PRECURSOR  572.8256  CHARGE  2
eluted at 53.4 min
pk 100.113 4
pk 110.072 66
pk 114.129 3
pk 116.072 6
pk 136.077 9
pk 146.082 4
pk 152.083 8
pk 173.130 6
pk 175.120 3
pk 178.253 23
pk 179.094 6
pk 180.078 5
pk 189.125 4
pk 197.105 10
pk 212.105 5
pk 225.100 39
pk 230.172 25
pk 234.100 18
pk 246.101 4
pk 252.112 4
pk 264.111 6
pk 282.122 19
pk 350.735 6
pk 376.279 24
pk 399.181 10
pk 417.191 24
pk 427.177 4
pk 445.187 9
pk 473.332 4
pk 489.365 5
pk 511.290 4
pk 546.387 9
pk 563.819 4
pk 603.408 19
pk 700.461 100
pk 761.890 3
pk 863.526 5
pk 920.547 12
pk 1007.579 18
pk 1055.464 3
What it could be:
1. HSGYPGGLK[+229.1629] | confident
PTMs: a TMT 6/10/11-plex tag on K9; Molecular formula: C49[13C]4H82N13[15N]O14; Precursor error: +11.1 ppm; Explained intensity: 77%; Backbone bonds with an ion: 8 of 8; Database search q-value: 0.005; Taxon: Desulfitobacterium hafniense; Measured neutral mass: 1143.637 Da; Stretches of unproven order: none
Marked peaks:
mz,ion
700.461,y5+
110.072,imm H
225.100,b2+
230.172,cleaved tag
417.191,a4+
376.279,y1+
603.408,y4+
282.122,b3+
1007.579,y8+
920.547,y7+
197.105,a2+
445.187,b4+
136.077,imm Y
546.387,y3+
350.735,y5++
264.111,b3-H2O+
863.526,y6+
489.365,y2+
212.105,int. PGG
563.819,precursor-H2O++
427.177,b4-H2O+

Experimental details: The sample under study is from Desulfitobacterium hafniense DCB-2. Recorded for this sample: strain: DCB-2; material: cells; extract: OFF-Gel peptide fraction; fraction: 11. Enzyme: trypsin. Instrument: Orbitrap Fusion Lumos, HCD.